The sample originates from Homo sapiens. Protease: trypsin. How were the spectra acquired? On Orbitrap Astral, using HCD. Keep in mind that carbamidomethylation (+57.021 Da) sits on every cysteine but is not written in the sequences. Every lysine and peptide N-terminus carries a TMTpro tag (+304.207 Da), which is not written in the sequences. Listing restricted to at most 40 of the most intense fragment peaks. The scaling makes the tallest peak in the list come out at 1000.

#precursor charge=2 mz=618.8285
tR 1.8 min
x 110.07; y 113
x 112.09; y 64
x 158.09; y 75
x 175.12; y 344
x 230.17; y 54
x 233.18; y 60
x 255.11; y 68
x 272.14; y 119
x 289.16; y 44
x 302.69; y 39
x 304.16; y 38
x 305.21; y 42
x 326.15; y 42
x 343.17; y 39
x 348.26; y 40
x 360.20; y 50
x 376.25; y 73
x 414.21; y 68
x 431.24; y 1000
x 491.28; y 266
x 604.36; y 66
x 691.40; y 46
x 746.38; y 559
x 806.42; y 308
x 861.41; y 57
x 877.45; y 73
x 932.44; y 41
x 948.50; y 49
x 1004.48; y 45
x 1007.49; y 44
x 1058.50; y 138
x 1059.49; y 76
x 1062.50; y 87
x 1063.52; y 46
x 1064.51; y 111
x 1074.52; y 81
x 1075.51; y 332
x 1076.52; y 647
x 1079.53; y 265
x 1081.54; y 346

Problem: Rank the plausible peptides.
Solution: ADLSDAANR
Conf.: 99%

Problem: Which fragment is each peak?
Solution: 431.24: y4+, 746.38: y7+, 175.12: y1+, 806.42: b5+, 491.28: b2+, 272.14: y2-NH3+, 158.09: y1-NH3+, 877.45: b6+, 376.25: b1+, 414.21: y4-NH3+, 604.36: b3+, 112.09: imm R-NH3, 861.41: y8+, 360.20: y3+, 948.50: b7+, 691.40: b4+, 289.16: y2+, 305.21: cleaved tag, 348.26: a1+, 343.17: y3-NH3+

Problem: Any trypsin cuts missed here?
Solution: No, none.

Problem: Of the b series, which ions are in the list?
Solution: b1, b2, b3, b4, b5, b6 and b7.

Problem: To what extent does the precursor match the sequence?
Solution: The expected m/z is 618.8288, making the error -0.5 ppm.

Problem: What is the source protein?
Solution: Peripherin (PRPH, P41219), residues 292 to 300.